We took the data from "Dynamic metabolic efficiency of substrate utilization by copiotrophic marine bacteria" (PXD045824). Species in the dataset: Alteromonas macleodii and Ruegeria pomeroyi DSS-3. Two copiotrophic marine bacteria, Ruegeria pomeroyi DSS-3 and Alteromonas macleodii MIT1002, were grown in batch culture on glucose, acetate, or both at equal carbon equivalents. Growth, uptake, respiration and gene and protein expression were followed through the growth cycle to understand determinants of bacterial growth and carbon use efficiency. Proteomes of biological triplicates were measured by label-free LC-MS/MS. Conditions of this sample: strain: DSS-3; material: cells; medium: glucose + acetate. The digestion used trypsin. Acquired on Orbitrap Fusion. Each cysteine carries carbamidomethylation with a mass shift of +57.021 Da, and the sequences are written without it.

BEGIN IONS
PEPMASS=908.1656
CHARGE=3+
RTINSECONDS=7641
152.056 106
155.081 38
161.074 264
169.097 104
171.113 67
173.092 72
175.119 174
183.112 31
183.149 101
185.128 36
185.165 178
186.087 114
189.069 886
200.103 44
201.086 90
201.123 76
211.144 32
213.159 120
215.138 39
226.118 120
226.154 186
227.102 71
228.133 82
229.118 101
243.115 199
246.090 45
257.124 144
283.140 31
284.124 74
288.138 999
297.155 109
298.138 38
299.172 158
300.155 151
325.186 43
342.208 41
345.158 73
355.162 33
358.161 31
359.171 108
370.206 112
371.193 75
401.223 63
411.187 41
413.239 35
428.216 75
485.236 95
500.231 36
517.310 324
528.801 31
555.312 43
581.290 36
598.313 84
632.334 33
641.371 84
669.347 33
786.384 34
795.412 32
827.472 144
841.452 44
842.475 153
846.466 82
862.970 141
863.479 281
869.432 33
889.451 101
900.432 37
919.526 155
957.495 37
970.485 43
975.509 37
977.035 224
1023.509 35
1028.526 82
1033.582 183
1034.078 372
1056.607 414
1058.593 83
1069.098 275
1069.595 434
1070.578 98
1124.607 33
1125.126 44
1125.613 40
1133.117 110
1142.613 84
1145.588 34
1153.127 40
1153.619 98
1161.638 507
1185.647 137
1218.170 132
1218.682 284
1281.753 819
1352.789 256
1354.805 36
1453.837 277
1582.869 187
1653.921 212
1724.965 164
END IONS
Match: GMVLGQALDIAAETAPKPLTLDQITR [very strong]
Elemental formula: C119H204N32O38S; Calculated monoisotopic mass: 2721.4735 Da; Share of listed intensity explained: 77%; Bond coverage: 19 of 25; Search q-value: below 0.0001; Source protein: Geranylgeranyl diphosphate synthase (ispA, Q5LX41); Location: 147-172; Observed mass: 2721.475 Da; Order taken from the database: G1-M2, P16-K17, P18-L19, T20-L21, Q23-T25
Fragment assignments:
155.08 int(TA-H2O)
161.07 a2
169.10 int(AP)
171.11 int(LG)
173.09 int(TA)
175.12 y1
183.15 int(PL-CO)
185.13 int(AL)
185.17 int(VL-CO)
186.09 int(GQ)
189.07 b2
200.10 int(QA)
201.09 int(AE)
201.12 int(LD-CO)
211.14 int(PL)
213.16 int(VL)
215.14 int(LT)
226.15 int(PK)
229.12 int(LD)
257.12 int(GQA)
288.14 b3
299.17 int(LGQ)
300.16 int(ALD)
370.21 int(LGQA)
371.19 int(DIAA)
401.22 b4
413.24 int(ALDI)
428.22 int(QALD)
517.31 y4
528.80 y9++
632.33 y5
641.37 y11++
827.47 y15++
846.47 y7
862.97 y16++
863.48 y16++ isotope
919.53 y17++
977.04 y18++
1033.58 y19++
1034.08 y19++ isotope
1056.61 y9
1069.10 y20++
1069.60 y20++ isotope
1124.61 y21-NH3++
1133.12 y21++
1153.13 y22-NH3++
1153.62 y22-NH3++ isotope
1161.64 y22++
1218.17 y23++
1281.75 y11
1352.79 y12
1453.84 y13
1582.87 y14
1653.92 y15
1724.97 y16